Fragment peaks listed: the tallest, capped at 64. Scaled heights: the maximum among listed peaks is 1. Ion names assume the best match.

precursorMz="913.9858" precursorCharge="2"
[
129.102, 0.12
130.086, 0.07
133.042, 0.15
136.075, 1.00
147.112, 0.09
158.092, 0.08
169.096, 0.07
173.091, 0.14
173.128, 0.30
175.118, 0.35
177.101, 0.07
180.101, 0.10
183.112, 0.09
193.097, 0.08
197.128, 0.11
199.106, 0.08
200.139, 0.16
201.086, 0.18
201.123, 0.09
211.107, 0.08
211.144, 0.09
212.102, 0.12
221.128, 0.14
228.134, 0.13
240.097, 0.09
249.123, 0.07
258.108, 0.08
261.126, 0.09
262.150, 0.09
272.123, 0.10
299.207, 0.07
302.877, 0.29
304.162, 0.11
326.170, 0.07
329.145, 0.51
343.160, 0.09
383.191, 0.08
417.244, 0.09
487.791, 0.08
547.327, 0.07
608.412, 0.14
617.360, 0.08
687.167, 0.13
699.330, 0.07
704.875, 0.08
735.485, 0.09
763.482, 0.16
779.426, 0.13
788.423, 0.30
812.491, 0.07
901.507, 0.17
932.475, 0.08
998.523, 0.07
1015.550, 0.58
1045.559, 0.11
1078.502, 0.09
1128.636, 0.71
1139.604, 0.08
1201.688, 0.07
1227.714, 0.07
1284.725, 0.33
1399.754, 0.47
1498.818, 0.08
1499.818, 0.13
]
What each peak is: y1-NH3 (158.092) | a2 (173.091) | internal SL-CO (173.128) | y1 (175.118) | internal SL-H2O (183.112) | internal QV-CO (200.139) | b2 (201.086) | internal SL (201.123) | internal QV (228.134) | internal EQ-H2O (240.097) | internal EQ (258.108) | internal VDG (272.123) | y2 (304.162) | b3 (329.145) | internal QVD (343.160) | y3 (417.244) | y5 (617.360) | b7 (699.330) | y7 (788.423) | y8 (901.507) | y9-NH3 (998.523) | y9 (1015.550) | y10 (1128.636) | y12 (1284.725) | y13 (1399.754) | y14 (1498.818) | y14 iso1 (1499.818)
Sequences that fit:
1) AEQVDGVINLGNSLIER [confident, 99%]
PTMs: none
Molecular formula: C77H131N23O28
Monoisotopic mass: 1825.9534 Da
Mass error: +2.0 ppm
Matched intensity: 55%
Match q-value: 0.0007
Source protein: Spectrin alpha chain, erythrocytic 1 (Spta1, P08032)
Precursor neutral mass: 1825.957 Da

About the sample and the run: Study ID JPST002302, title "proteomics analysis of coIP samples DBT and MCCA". This one is from Mus musculus. Experimental condition: treatment: anti-MCCA antibody pull-down. Enzyme used for proteolysis: trypsin. The instrument in this experiment was Q Exactive; ions were fragmented by HCD.